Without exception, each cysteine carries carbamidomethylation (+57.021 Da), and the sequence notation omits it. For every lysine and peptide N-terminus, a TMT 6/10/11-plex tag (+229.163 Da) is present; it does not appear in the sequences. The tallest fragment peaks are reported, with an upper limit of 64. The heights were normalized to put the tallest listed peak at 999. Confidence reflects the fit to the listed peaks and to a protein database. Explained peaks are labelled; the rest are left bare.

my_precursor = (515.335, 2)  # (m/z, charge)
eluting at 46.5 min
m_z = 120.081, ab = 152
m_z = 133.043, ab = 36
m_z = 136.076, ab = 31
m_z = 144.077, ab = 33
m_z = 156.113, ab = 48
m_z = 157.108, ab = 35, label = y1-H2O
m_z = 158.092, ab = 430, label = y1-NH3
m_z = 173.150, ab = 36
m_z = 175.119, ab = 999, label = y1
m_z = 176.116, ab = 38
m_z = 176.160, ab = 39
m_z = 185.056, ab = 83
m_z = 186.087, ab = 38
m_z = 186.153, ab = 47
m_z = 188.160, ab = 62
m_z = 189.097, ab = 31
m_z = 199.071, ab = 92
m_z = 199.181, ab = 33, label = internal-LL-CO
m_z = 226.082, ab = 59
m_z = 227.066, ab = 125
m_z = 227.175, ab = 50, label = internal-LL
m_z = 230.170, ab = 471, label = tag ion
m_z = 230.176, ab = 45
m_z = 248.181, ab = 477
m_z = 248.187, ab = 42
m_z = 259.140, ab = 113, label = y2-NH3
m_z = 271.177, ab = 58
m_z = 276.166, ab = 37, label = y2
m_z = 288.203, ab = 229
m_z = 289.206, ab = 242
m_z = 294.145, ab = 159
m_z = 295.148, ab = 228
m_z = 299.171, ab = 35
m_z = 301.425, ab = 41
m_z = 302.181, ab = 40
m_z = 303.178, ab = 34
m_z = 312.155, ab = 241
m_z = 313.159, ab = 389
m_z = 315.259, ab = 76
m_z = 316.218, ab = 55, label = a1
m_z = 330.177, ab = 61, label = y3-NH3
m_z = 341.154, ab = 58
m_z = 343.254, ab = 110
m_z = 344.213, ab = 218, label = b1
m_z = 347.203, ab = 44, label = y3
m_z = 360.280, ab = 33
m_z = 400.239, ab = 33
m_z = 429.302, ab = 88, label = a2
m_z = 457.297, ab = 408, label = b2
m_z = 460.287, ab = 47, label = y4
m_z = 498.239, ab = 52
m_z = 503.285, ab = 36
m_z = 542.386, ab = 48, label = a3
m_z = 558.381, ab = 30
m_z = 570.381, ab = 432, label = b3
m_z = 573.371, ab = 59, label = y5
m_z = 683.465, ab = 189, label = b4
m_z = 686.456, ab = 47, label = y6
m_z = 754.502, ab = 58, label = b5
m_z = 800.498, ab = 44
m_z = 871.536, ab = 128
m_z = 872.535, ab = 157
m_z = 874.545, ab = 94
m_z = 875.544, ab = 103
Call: NLLLATR
Confidence: 99%
Modified residues: only the fixed ones
Formula: C43[13C]4H85N12[15N]O12
Monoisotopic mass: 1028.6545 Da
Protein match: Activated CDC42 kinase 1 (Tnk2, O54967)
Protein positions: 257-263

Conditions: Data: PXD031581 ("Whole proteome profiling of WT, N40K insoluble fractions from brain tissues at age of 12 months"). Sample source (organism): Mus musculus. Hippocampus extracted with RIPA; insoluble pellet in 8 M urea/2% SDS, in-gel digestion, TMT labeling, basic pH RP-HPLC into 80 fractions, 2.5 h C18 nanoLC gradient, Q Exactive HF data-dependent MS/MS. The sample: run type: fraction series; material: hippocampus; time: 12 months of age; extract: RIPA-insoluble fraction (8 M urea, 2% SDS); tmt mix: wild type and N40K transgenic; fraction: 29. The protein sample was treated with trypsin for digestion. Spectra were acquired by HCD fragmentation; the instrument was Q Exactive HF.